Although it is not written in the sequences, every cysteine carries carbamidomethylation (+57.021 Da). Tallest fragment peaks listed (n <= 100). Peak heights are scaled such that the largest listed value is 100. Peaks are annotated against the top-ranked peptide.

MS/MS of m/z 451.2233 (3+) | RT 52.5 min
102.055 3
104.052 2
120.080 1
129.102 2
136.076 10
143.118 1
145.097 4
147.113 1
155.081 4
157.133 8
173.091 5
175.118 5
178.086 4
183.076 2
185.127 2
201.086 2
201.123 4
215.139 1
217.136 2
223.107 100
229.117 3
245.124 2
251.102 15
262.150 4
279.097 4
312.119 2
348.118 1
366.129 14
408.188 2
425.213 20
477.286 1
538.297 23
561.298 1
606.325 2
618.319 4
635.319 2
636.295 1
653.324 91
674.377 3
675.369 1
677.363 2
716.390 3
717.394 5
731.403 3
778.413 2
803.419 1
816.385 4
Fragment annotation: 147.113 (y(1)), 477.286 (y(4)), 606.325 (y(5)), 677.363 (y(6)), 778.413 (y(7)), 201.086 (b(2)), 129.102 (y(1)-H2O), 183.076 (b(2)-H2O), 312.119 (b(3)-H2O), 102.055 (a(1)), 173.091 (a(2)), 104.052 (Imm-M)
Putative peptide: EAEMLTAEAMKK (high, 90%)
Matched intensity: 7%
Protein: ATP synthase subunit b 1 (atpF1, Q1MKS9)
Residues the ladder does not order: E1-A2, E3-L5, A9-K11

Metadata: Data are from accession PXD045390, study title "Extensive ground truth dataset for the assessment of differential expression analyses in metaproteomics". The protease used was trypsin. MS2 spectra: HCD, acquired on Orbitrap Exploris 480.